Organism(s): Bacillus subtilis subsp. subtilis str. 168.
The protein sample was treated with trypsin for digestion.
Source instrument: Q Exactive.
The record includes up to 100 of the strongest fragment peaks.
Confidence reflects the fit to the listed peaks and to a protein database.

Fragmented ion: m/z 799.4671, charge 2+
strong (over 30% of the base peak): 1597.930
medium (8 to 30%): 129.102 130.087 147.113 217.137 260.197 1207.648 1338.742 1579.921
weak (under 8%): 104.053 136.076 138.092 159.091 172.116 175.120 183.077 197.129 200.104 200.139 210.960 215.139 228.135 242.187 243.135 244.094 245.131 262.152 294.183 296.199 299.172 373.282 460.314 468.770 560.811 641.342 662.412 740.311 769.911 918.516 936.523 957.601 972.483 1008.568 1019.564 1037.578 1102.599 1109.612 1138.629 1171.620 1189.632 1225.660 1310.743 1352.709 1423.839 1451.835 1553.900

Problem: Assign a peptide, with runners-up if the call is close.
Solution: ELANGRPVVTTSLLK, probability 99%

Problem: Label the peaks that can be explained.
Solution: y1-H2O (129.10), y1-NH3 (130.09), y1 (147.11), a2 (215.14), y2-H2O (242.19), b2 (243.14), y2 (260.20), internal-PVV (296.20), internal-LAN (299.17), y3 (373.28), y4 (460.31), b9^2 (468.77), b11-H2O^2 (560.81), b6 (641.34), y6 (662.41), b9-H2O (918.52), b9 (936.52), y9 (957.60), b10-H2O (1019.56), b10 (1037.58), b11 (1138.63), b12-H2O (1207.65), b12 (1225.66), a13 (1310.74), b13 (1338.74), a14 (1423.84), b14 (1451.84), p (1597.93)